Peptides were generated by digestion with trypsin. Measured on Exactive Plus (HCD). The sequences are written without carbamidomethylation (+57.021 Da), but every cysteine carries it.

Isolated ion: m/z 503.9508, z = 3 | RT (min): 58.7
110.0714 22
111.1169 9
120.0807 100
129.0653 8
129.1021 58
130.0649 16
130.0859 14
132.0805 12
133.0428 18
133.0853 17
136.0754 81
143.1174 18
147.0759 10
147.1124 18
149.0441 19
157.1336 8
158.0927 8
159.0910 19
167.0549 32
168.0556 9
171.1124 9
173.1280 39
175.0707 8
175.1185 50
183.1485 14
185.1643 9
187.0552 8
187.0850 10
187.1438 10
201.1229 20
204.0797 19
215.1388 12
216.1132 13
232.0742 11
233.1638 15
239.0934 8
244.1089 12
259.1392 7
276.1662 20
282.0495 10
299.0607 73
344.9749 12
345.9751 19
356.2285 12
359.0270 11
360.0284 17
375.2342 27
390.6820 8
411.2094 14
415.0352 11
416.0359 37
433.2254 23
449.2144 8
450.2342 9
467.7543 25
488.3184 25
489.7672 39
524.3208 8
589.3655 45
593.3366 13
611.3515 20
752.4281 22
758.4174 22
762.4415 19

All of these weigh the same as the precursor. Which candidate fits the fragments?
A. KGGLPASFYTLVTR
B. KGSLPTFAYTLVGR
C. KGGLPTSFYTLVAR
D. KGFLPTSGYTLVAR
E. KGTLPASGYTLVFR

A
Matches (b and y ions) = 10 for A, 1 for B, 2 for C, 1 for D and 1 for E.

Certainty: firm
Fragment matches: immonium F (120.0807), immonium Y (136.0754), y1-17 (158.0927), y1 (175.1185), y2-17 (259.1392), y2 (276.1662), b4 (356.2285), y3 (375.2342), y4 (488.3184), b6 (524.3208), y5 (589.3655), b7-18 (593.3366), b7 (611.3515), y6 (752.4281), b8 (758.4174)